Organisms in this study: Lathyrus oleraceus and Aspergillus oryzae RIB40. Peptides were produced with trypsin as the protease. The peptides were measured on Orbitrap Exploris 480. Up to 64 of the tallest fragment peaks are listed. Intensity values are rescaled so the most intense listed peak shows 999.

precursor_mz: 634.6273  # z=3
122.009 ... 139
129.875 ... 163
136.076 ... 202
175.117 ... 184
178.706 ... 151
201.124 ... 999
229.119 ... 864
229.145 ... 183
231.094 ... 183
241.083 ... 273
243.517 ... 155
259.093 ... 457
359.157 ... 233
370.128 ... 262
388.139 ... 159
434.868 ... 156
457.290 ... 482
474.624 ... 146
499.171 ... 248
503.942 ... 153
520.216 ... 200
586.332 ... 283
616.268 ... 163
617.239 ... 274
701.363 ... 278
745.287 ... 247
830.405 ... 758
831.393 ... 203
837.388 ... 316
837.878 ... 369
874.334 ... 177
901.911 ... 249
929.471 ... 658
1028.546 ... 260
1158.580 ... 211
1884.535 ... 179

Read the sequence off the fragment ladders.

Precursor at m/z 634.6273 and 3+, hence neutral mass 1900.860 Da.

y ions: C-terminus first, starting mass water plus a proton (19.018):
y1 175.117: +156.099 = R
y ion 457.290: +282.173 = a gap that this step does not resolve
y ion 586.332: +129.042 = E
y ion 701.363: +115.031 = D
y ion 830.405: +129.042 = E
y ion 929.471: +99.066 = V
y ion 1028.546: +99.075 = V
MH+ exceeds the last y ion by 873.32, corresponding to a gap that this step does not resolve

With a proton (1.007) as the starting point, the b ladder from the N-terminus reads:
b2 229.119: +228.112 = a gap consistent with D + L/I, or E + V, or M + P
b ion 745.287: +516.168 = a gap that this step does not resolve
b ion 874.334: +129.047 = E

Putting the steps together: (228.112 Da)(516.168 Da)EVVEDE(282.173 Da)R. This is not a full sequence.

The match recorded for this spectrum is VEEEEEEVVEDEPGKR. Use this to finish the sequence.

VE weighs 228.111, for the gap of 228.112.
EEEE weighs 516.170, for the gap of 516.168.
PGK weighs 282.169, for the gap of 282.173.
The whole peptide comes to 1900.854 Da, against 1900.860 measured.

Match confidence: 0.99
Matched peaks: a2 at 201.124, b2 at 229.119, y7 at 830.405, y8 at 929.471, y4 at 457.290, int. EE at 259.093, y14 2+ at 837.388, y5 at 586.332, y6 at 701.363, int. EE-H2O at 241.083, int. EEE-H2O at 370.128, y9 at 1028.546, y15 2+ at 901.911, b6 at 745.287, y1 at 175.117, y4 2+ at 229.145, b7 at 874.334, int. EEE at 388.139